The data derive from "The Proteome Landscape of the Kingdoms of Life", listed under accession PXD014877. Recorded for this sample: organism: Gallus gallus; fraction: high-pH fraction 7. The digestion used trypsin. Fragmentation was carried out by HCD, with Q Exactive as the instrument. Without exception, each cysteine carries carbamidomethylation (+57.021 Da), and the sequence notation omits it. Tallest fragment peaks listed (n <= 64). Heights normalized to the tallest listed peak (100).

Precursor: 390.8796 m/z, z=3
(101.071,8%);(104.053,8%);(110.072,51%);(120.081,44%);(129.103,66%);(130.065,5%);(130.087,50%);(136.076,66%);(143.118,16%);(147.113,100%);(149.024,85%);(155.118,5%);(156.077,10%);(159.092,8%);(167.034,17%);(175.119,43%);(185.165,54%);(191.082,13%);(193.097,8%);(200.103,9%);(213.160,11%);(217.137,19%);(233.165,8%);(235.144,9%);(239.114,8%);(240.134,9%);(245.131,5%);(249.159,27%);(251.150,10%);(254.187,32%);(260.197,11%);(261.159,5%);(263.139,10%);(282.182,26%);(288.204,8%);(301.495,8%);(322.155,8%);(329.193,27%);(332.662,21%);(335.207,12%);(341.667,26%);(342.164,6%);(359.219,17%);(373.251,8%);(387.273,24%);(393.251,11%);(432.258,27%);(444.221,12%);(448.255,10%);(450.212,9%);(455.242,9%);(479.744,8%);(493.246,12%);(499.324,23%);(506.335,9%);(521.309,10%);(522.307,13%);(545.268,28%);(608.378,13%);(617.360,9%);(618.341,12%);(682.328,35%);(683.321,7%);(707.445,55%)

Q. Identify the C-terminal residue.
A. Arginine [R].

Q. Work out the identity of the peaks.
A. 110.072 imm. H, 136.076 imm. Y, 175.119 y1, 185.165 a2, 213.160 b2, 329.193 y3, 332.662 y6-H2O(2+), 341.667 y6(2+), 444.221 y4, 479.744 y8(2+), 545.268 y5, 682.328 y6

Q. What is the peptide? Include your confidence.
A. LVYIHTN(+0.98)GPR
Reliability: very strong